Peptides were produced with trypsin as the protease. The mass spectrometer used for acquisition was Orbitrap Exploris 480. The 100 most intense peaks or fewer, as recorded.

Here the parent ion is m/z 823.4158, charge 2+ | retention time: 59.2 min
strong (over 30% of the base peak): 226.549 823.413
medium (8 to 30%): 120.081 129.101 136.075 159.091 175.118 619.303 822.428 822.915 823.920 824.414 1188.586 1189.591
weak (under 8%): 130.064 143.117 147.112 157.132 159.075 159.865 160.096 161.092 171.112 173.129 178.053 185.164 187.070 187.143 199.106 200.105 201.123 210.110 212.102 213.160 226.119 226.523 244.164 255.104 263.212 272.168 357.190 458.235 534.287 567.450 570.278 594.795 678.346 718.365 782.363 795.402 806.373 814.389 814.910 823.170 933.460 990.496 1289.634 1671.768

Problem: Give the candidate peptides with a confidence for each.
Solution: VAWTPTGTNVPDYPK - 0.99

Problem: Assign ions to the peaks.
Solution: 823.41 parent^2, 159.09 Imm-W, 1188.59 y11, 619.30 y5, 129.10 y1-H2O, 136.08 Imm-Y, 1189.59 y11 M+1, 823.92 parent^2 M+1, 171.11 b2, 143.12 a2, 244.16 y2, 594.80 y11^2, 990.50 y9, 357.19 b3, 458.24 b4, 147.11 y1, 1289.63 y12, 814.91 parent-NH3^2, 933.46 y8, 718.37 y6, 160.10 Imm-W M+1

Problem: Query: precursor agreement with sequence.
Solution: m/z calculated: 823.4147. Resulting error: +1.4 ppm.